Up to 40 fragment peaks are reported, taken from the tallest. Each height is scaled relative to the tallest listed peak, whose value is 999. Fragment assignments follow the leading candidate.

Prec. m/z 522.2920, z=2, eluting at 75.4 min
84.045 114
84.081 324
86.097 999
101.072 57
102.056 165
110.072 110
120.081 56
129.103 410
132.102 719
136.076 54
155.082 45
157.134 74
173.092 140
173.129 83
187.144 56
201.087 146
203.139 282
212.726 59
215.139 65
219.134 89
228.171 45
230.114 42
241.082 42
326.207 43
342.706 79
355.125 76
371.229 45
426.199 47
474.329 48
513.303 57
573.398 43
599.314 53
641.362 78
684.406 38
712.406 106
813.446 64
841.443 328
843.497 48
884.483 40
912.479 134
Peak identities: 132.102 [y1], 203.139 [y2], 843.497 [y7], 201.087 [b2], 599.314 [b5], 712.406 [b6], 841.443 [b7], 912.479 [b8], 173.092 [a2], 684.406 [a6], 813.446 [a7], 884.483 [a8], 84.045 [immonium E-H2O], 86.097 [immonium L/I], 102.056 [immonium E]
Matches:
* AEIRELEAL, 99%
Calculated monoisotopic mass: 1042.5659 Da
Mass error: +3.4 ppm
Measured neutral mass: 1042.569 Da
Order taken from the database: A1-E2, I3-E5

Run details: Biological source: Homo sapiens. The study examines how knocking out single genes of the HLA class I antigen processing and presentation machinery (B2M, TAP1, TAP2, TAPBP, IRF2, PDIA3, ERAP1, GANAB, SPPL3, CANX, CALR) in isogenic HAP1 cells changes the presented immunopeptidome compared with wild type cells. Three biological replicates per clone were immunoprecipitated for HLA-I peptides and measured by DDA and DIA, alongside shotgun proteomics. The sample: strain: HAP1; material: cultured cells; extract: HLA class I immunopeptides (W6/32 immunoprecipitation). These peptides were analyzed without prior protease digestion. The peptide ions were fragmented by HCD; the mass spectrometer was Q Exactive HF.